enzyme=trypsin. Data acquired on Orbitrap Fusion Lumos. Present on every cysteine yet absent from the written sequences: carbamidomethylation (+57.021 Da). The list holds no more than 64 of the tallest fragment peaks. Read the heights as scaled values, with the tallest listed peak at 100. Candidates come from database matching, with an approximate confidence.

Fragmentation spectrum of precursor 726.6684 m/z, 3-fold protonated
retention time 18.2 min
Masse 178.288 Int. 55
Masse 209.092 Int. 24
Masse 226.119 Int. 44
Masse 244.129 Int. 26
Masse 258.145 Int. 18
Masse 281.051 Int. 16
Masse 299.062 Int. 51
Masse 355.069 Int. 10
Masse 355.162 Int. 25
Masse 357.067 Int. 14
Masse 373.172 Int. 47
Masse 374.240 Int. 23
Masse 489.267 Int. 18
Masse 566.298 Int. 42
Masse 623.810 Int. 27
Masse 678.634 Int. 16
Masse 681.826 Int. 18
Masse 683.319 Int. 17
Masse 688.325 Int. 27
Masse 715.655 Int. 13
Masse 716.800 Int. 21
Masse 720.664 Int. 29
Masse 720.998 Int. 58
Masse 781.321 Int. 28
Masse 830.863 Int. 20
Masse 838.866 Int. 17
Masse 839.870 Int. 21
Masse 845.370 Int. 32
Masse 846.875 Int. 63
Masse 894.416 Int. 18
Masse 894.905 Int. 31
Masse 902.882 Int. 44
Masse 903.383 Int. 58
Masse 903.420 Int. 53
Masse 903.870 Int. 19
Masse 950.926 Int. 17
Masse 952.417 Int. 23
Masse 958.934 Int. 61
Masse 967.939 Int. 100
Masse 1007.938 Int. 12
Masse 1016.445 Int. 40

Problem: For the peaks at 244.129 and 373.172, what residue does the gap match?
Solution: Gap 129.043: glutamate (E), residue mass 129.043.

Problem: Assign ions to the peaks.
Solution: 967.94 -> y16++, 846.88 -> y14++, 958.93 -> y16-H2O++, 721.00 -> precursor-NH3+++, 903.38 -> b15++ M+1, 903.42 -> y15++, 373.17 -> b3, 902.88 -> b15++, 226.12 -> b2-H2O, 566.30 -> y9++, 1016.45 -> b17++, 845.37 -> b14++, 894.91 -> y15-NH3++, 720.66 -> precursor-H2O+++, 688.33 -> y17+++, 623.81 -> y10++, 244.13 -> b2, 355.16 -> b3-H2O, 374.24 -> y3, 952.42 -> b16++, 258.15 -> y2-NH3, 894.42 -> y15-H2O++, 489.27 -> y4, 1007.94 -> b17-NH3++

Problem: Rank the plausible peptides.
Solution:
1) DKEISEDDDRRSQDDVQK [99%]